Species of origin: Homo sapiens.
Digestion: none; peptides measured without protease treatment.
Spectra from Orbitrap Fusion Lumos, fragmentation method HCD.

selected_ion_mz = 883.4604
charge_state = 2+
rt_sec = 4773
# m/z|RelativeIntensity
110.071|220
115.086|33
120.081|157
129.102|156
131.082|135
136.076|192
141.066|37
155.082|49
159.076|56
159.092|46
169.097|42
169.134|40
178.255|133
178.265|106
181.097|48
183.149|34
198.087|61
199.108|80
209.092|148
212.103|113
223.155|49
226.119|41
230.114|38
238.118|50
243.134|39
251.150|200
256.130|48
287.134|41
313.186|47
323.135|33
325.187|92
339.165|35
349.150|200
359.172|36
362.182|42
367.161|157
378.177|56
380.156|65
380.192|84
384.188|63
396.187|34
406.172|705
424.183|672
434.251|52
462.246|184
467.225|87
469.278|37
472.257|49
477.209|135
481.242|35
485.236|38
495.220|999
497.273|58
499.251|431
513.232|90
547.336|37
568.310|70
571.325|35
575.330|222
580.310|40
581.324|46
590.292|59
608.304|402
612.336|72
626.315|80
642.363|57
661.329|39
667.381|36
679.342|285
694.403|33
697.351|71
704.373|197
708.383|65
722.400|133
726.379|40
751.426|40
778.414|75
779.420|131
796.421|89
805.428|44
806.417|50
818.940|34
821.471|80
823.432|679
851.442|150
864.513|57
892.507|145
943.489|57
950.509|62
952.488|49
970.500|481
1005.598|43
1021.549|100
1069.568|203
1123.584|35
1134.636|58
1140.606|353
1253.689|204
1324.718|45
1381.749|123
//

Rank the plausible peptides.
1. EPGTGALAVFPNIHLET: 99%

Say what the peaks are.
y4 499.251, y5 612.336, y6 726.379, y7 823.432, y8 970.500, y9 1069.568, y10 1140.606, y11 1253.689, y12 1324.718, y13 1381.749, y16(2+) 818.940, b6 513.232, b7 626.315, b8 697.351, b9 796.421, b10 943.489, y4-H2O 481.242, y7-H2O 805.428, y8-H2O 952.488, y10-NH3 1123.584, b2-H2O 209.092, b4-H2O 367.161, b5-H2O 424.183, b6-H2O 495.220, b7-H2O 608.304, b8-H2O 679.342, b9-H2O 778.414, a2 199.108, a3 256.130, a6 485.236, internal GT-CO 131.082, internal GT-H2O 141.066, internal PG 155.082, internal GT 159.076, internal PN 212.103, internal IH-CO 223.155, internal TGA 230.114, internal LE 243.134, internal IH 251.150, internal GTGA 287.134, internal GALA 313.186, internal PNI 325.187, internal FPN 359.172, internal HLE-H2O 362.182, internal HLE 380.192, internal PGTGA 384.188, internal PNIH 462.246, internal FPNI 472.257, internal PGTGAL 497.273, internal PNIHL 575.330, internal PNIHLE 704.373, Imm-H 110.071, Imm-F 120.081